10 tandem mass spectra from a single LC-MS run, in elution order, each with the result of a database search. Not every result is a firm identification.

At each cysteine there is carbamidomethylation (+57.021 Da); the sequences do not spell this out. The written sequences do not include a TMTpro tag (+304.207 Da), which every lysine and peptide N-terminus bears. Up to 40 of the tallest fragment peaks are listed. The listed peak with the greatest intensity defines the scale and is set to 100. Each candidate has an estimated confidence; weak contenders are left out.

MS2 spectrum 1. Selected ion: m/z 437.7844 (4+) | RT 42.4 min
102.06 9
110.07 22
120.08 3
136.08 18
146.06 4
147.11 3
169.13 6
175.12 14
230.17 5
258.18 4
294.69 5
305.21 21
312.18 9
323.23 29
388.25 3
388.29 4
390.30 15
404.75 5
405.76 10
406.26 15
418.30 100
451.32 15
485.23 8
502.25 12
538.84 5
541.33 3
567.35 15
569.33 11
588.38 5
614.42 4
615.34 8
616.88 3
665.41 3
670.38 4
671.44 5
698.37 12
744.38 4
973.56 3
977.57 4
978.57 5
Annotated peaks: none made
Proposed peptide: unassigned

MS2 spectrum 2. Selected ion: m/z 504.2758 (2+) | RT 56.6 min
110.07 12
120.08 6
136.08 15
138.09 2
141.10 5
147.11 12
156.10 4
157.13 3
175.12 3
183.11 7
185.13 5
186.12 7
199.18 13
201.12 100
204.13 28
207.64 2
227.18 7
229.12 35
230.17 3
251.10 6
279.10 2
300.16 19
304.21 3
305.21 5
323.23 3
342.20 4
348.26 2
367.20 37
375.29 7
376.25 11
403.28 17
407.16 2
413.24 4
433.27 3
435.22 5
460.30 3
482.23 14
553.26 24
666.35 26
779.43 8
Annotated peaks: none made
Proposed peptide: not identified

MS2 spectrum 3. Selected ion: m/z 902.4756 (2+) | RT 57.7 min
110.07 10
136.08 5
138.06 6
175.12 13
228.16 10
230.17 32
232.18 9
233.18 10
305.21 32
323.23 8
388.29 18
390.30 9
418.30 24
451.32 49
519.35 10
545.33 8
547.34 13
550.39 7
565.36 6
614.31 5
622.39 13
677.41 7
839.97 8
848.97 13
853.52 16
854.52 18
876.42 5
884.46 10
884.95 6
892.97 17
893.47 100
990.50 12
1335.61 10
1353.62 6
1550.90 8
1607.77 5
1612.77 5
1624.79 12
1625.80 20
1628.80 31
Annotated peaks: none made
Proposed peptide: no peptide assigned

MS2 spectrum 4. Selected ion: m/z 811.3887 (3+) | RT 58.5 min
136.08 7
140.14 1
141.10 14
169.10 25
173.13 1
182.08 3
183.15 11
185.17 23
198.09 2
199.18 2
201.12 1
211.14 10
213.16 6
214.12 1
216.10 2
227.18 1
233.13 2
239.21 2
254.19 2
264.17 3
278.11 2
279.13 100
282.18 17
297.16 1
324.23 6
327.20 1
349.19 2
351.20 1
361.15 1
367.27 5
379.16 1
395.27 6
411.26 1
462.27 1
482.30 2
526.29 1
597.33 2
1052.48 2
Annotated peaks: none made
Proposed peptide: no peptide assigned

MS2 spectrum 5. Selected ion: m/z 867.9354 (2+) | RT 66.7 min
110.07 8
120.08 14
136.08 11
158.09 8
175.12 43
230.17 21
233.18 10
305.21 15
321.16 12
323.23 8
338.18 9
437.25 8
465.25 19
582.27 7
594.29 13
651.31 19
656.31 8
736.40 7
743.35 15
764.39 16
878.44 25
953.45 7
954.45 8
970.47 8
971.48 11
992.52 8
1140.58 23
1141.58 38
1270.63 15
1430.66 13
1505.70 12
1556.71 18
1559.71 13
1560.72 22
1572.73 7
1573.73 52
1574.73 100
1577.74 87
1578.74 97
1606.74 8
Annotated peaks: none made
Proposed peptide: no confident match
A peptide near this m/z would explain some peaks: CEGINISGNFYR (2+), giving y1 175.12, y2 338.18, b2 594.29, b3 651.31, y5 656.31, y6 743.35, b4 764.39, b5 878.44, y8 970.47, y10 1140.58

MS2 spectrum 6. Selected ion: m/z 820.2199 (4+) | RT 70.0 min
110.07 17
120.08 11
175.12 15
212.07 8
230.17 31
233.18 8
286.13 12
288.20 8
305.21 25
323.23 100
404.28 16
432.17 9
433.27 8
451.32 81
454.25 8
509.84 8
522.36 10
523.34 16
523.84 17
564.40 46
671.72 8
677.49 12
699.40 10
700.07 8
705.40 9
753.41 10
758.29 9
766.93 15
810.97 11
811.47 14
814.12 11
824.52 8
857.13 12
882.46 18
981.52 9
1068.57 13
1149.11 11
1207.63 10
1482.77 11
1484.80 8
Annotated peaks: none made
Proposed peptide: no peptide assigned

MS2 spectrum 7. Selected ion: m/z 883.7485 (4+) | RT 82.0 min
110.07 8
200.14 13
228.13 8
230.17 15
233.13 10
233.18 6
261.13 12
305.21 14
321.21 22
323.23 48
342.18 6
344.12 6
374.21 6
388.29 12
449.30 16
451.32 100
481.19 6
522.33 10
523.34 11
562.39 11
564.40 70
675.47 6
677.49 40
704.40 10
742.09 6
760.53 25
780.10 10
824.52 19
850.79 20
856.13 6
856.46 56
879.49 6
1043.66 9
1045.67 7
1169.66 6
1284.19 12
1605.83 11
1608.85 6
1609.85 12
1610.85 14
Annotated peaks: none made
Proposed peptide: no peptide assigned

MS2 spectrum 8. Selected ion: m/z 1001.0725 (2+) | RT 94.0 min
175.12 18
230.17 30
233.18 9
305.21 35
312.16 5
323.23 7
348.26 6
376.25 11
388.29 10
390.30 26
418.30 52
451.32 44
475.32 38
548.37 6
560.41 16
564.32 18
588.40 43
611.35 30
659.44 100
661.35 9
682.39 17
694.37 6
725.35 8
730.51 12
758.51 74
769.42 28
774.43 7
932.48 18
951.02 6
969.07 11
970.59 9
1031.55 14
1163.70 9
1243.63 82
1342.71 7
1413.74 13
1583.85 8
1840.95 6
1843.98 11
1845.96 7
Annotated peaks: none made
Proposed peptide: no confident match

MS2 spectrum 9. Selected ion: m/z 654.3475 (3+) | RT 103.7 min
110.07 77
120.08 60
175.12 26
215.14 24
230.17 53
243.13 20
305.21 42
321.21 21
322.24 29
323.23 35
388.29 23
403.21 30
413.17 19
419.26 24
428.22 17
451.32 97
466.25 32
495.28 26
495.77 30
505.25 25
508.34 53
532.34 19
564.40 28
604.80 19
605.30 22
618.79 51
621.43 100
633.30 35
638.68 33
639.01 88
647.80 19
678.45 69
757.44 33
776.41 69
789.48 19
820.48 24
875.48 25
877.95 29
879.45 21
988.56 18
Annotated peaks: none made
Proposed peptide: unknown

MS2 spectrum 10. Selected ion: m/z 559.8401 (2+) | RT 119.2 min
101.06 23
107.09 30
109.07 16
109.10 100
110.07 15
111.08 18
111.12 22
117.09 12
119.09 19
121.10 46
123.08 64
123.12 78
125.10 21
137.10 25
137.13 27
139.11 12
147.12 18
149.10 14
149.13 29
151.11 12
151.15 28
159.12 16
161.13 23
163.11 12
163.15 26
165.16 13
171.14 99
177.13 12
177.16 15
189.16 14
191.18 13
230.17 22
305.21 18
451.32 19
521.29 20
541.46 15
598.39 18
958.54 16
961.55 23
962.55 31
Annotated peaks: none made
Proposed peptide: unidentified

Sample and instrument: The proteins were cleaved with trypsin. The data were collected using HCD fragmentation.